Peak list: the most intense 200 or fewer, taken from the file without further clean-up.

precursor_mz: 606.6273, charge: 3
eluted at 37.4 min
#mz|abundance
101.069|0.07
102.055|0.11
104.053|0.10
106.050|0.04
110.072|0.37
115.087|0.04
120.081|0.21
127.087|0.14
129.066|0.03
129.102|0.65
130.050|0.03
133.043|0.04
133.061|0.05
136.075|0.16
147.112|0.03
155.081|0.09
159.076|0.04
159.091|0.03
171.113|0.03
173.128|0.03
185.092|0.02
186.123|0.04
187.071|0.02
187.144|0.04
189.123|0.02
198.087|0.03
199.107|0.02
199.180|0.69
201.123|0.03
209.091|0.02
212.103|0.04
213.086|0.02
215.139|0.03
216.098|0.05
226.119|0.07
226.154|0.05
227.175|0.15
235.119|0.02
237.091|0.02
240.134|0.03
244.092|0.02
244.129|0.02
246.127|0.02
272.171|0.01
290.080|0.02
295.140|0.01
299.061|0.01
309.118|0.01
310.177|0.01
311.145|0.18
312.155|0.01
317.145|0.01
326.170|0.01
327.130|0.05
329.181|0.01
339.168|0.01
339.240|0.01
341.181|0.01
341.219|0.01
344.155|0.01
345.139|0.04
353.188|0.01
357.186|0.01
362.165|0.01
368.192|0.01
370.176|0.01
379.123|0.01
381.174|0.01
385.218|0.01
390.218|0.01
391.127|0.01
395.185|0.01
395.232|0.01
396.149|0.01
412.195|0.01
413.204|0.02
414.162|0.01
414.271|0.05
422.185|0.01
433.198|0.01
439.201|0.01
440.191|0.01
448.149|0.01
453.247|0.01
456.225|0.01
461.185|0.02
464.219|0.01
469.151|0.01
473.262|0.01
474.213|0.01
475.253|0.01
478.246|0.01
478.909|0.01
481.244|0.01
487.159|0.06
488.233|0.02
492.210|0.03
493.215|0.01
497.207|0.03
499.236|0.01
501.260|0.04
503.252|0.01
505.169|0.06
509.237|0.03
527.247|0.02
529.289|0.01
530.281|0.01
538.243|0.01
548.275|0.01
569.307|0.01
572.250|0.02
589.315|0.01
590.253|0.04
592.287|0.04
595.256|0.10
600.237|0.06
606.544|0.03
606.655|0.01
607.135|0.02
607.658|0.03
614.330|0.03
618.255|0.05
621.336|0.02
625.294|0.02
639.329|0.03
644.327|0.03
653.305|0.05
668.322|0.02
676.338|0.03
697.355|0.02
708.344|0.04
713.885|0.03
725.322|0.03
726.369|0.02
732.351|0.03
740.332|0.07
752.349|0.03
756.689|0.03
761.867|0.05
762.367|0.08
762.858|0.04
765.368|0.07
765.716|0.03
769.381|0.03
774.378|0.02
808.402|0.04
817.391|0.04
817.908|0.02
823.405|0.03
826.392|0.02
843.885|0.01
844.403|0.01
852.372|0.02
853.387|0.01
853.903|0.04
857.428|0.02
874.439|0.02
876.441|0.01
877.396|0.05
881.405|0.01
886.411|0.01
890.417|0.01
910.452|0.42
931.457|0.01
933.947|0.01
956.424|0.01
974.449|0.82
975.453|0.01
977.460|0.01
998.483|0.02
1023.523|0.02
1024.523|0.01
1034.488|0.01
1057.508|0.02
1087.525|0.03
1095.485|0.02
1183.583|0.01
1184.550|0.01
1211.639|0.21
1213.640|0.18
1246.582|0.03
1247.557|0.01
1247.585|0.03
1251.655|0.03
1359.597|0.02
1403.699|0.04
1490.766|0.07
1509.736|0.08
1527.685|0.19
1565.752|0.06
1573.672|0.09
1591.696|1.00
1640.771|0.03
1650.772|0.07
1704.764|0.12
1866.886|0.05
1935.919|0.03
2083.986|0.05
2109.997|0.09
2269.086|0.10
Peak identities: y2 at 237.091, y4 at 497.207, y5 at 653.305, y6 at 740.332, y7 at 877.396, y7^2 at 439.201, y8 at 974.449, y9 at 1087.525, y10 at 1247.557, y14 at 1591.696, y15 at 1704.764, b2 at 227.175, b4 at 341.219, y6-64 at 676.338, y6-17^2 at 362.165, y8-64 at 910.452, y8-18 at 956.424, y11-17 at 1359.597, y14-18 at 1573.672, y15-64 at 1640.771, y15-18^2 at 843.885, a2 at 199.180, internal-GGT-18 at 198.087, internal-GGT at 216.098, internal-IGGT at 329.181, internal-GGTE at 345.139, internal-TEC(+57.02) at 391.127, internal-GTEC(+57.02) at 448.149, immonium E at 102.055, immonium M at 104.053, immonium H at 110.072, immonium C(cam) at 133.043, immonium Y at 136.075, y8 M+1 at 975.453
Putative IDs: {"IIGGTEC(+57.02)IPHSRPYM(+15.99)A": 0.98}
Mods: carbamidomethylation on C7 and oxidation on M15; Calculated mass: 1816.8600 Da; Intensity explained: 44%; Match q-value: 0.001; Source protein: Chymase (Cma1, P21844); Species: Mus musculus; Precursor neutral mass: 1816.860 Da; Residues whose order the peaks leave open: T5-E6, P13-Y14, M15-A16

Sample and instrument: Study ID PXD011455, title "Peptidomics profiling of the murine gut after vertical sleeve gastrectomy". Organism: Mus musculus. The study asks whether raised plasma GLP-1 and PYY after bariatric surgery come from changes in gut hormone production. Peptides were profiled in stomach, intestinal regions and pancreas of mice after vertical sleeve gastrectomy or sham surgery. The sample: extract: 80% acetonitrile supernatant, HLB solid phase extraction, reduced and alkylated peptides. Data were acquired on peptides that had not been treated with a protease. Data were collected on Q Exactive.